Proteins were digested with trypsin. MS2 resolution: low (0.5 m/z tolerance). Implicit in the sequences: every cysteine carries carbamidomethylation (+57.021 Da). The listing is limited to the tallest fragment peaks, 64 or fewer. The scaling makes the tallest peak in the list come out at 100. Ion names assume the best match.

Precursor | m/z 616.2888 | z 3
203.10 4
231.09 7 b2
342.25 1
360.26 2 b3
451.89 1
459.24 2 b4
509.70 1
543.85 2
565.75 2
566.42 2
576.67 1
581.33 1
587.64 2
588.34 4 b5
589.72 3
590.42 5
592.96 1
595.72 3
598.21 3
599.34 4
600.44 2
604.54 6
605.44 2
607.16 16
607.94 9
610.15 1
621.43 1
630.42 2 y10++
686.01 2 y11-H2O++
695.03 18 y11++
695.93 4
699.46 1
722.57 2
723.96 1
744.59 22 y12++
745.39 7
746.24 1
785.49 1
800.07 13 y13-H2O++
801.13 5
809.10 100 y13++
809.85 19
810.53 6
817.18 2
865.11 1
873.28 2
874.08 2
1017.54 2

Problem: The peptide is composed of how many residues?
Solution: Peptide length = 15 residues.

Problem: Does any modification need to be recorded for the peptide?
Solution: Negative.

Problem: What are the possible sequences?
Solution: TEEVEEPLEEEEEKK (confident, 99%)